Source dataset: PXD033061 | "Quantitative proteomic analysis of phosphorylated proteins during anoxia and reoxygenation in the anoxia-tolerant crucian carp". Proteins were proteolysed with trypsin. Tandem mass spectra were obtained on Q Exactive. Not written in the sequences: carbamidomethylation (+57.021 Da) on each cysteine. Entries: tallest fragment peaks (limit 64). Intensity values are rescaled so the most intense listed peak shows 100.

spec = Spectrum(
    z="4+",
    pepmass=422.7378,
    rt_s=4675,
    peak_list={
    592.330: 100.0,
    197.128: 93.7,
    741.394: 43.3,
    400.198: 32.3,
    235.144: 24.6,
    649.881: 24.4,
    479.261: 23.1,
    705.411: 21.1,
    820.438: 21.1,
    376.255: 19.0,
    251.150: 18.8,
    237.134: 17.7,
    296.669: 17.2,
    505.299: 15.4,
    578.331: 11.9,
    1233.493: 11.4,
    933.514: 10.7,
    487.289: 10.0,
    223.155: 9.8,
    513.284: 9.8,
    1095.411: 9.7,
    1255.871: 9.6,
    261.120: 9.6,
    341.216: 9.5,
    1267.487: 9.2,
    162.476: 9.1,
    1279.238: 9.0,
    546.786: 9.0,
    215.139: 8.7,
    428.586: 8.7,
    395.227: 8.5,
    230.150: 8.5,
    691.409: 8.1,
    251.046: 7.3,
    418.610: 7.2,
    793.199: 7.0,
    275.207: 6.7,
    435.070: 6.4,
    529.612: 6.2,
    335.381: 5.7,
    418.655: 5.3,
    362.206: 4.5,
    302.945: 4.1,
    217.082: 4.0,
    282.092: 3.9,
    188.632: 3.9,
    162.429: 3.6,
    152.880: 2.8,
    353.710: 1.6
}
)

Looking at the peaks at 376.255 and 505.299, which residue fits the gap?
The observed gap, 129.044, agrees with the residue mass of glutamate (E), 129.043.

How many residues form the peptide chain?
14 residues long.

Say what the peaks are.
275.207 y2+
376.255 y3+
188.632 y3++
505.299 y4+
592.330 y5+
296.669 y5++
705.411 y6+
820.438 y7+
933.514 y8+
395.227 y10+++
362.206 y12++++
487.289 y4-H2O+
215.139 a2+
400.198 int. YVH
479.261 int. HILD
513.284 int. IYVH

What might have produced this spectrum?
EIYVHILDLSETKK
Confidence: 99%